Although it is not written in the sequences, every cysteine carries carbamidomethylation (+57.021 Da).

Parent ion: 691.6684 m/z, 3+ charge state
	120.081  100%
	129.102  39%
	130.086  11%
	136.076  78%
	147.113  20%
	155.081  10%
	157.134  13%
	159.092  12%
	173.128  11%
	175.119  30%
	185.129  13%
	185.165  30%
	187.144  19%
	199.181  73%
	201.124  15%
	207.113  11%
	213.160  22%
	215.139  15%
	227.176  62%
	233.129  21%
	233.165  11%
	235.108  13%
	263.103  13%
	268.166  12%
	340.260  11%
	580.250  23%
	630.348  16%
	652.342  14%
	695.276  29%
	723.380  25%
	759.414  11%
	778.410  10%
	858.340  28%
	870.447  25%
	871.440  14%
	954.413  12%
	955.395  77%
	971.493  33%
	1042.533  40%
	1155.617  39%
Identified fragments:
  120.081 Imm-F
  136.076 Imm-Y
  175.119 y_1+
  187.144 a_2+
  215.139 b_2+
  580.250 y_5+
  630.348 b_6+
  695.276 y_6+
  858.340 y_7+
  955.395 y_8+
Interpretation: ITSTQVIFDIPYN[Deamidated]SCGTR
Confidence: 0.90
Elemental formula: C90H141N23O31S
Mass error: -2.5 ppm
Intensity explained: 39%
Bonds covered: 7 of 17
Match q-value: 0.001
Observed mass: 2071.983 Da

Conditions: The proteins had been digested by trypsin. Instrument used: Q Exactive HF. Fragmentation used: HCD.